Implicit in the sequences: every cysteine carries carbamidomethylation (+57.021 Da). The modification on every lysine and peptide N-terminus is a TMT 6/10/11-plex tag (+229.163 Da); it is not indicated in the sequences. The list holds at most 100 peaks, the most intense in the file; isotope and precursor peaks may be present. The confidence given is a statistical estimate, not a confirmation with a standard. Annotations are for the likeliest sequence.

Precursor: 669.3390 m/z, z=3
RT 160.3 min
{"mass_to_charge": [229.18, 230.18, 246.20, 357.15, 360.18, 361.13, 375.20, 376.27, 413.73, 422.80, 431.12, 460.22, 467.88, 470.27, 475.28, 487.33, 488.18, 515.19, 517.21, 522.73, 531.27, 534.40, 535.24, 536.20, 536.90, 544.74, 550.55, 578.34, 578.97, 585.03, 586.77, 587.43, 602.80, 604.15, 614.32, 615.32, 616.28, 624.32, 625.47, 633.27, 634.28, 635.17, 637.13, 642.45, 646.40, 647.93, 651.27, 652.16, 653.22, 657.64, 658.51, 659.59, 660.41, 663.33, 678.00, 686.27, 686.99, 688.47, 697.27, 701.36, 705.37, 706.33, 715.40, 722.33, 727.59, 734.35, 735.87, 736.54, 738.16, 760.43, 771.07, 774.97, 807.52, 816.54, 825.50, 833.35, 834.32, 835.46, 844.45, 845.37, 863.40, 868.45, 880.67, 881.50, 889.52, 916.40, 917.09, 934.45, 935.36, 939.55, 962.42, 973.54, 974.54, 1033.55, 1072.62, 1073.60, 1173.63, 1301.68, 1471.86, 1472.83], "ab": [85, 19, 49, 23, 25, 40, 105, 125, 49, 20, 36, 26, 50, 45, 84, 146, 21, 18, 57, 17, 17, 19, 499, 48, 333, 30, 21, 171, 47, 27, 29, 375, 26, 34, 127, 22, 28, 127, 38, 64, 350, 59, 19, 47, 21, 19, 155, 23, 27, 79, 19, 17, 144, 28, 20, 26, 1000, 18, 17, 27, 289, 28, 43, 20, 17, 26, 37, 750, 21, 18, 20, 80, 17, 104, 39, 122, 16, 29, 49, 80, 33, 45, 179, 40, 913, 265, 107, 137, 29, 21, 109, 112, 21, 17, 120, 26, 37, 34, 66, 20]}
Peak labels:
m/z 246.20: y2 +AR
m/z 375.20: y3 +E
m/z 535.24: y4 +C
m/z 634.28: y5 +V
m/z 705.37: y6 +A
m/z 833.35: y7 +Q
m/z 934.45: y8 +T
m/z 467.88: y8(2+)
m/z 1033.55: y9 +V
m/z 646.40: y11(2+) +EE
m/z 614.32: b4
m/z 715.40: b5 +T
m/z 844.45: b6 +E
m/z 973.54: b7 +E
m/z 1072.62: b8 +V
m/z 536.90: b8(2+)
m/z 1173.63: b9 +T
m/z 587.43: b9(2+)
m/z 1301.68: b10 +Q
m/z 651.27: b10(2+)
m/z 686.99: b11(2+) +A
m/z 1471.86: b12 +V
m/z 736.54: b12(2+)
m/z 816.54: b13(2+) +C
m/z 229.18: y2-17
m/z 357.15: y3-18
m/z 616.28: y5-18
m/z 578.34: b9-18(2+)
m/z 487.33: a3
m/z 916.40: b15(2+) or y8-18
m/z 536.20: y4 M+1
m/z 615.32: b4 M+1
m/z 635.17: y5 M+1
m/z 706.33: y6 M+1
m/z 834.32: y7 M+1
m/z 935.36: y8 M+1
m/z 974.54: b7 M+1
m/z 1073.60: b8 M+1
m/z 1472.83: b12 M+1
Best candidate: DVAVTEEVTQAVCEAR (almost certain, 99%)
Modifications: only the fixed ones
Molecular formula: C80[13C]4H141N22[15N]O31S
Theoretical neutral mass: 2004.9989 Da
Error: -1.9 ppm
Intensity explained: 63%
Cleavages seen: 11 of 15
Protein's organism: Rattus norvegicus
Order not fixed by the main ion series: D1-V4, A15-R16

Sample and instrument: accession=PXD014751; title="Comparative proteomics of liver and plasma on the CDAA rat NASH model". Taxonomy: Rattus norvegicus. Protease: trypsin. The measurements used Orbitrap Fusion Lumos as the mass spectrometer and CID for fragmentation. Fragment tolerance: 0.5 m/z.